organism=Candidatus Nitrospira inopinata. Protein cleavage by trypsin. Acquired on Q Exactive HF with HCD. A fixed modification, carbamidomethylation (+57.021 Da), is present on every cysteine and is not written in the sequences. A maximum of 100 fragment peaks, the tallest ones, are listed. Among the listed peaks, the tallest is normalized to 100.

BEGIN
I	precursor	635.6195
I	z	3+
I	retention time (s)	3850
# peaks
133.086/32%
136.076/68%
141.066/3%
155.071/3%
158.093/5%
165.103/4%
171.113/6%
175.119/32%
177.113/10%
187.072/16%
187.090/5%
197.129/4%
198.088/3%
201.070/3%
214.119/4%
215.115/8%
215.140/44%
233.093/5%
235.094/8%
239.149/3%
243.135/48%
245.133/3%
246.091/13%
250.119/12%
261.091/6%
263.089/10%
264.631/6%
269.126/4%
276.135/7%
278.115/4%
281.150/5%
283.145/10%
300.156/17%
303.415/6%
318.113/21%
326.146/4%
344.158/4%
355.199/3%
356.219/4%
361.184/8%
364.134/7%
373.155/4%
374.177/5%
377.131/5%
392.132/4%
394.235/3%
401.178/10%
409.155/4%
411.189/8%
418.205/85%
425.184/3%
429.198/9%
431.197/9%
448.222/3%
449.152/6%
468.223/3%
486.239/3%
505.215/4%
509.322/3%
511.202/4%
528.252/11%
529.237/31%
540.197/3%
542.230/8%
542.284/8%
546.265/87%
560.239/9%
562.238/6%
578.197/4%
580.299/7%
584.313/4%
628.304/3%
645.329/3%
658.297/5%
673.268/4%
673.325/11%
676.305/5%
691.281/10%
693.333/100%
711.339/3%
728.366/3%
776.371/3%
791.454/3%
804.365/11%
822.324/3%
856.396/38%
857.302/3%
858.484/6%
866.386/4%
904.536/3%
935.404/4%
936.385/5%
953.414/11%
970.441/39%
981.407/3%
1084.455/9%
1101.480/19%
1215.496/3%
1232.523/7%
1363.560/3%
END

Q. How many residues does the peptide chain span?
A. It contains 16 residues.

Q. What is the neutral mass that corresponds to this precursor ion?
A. 1903.837 Da, the result of (m/z minus 1.00728) times 3.

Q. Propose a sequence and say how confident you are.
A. IEIGEMMMNYFQGGER
Confidence: 99%

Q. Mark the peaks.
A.
  136.076 imm. Y
  158.093 y1-17
  171.113 int(IG)
  175.119 y1
  187.072 int(GE)
  215.140 a2
  235.094 int(MM-28)
  243.135 b2
  246.091 int(MN)
  250.119 int(NY-28)
  261.091 int(EM)
  263.089 int(MM)
  264.631 y5-18^2
  276.135 int(FQ)
  278.115 int(NY)
  300.156 int(EIG)
  318.113 int(GEM)
  344.158 y3-17
  356.219 b3
  361.184 y3
  377.131 int(MMN)
  392.132 int(EMM)
  401.178 y4-17
  409.155 int(MNY)
  418.205 y4
  425.184 int(NYF)
  429.198 int(EIGE)
  431.197 int(IGEM)
  449.152 int(GEMM)
  528.252 y5-18
  529.237 y5-17
  540.197 int(MMNY)
  542.284 b5
  546.265 y5
  645.329 a6
  673.325 b6
  676.305 y6-17
  693.333 y6
  776.371 a7
  804.365 b7
  856.396 y7
  935.404 b8
  953.414 y8-17
  970.441 y8
  1084.455 y9-17
  1101.480 y9
  1215.496 y10-17
  1232.523 y10
  1363.560 y11

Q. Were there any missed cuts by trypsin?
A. None.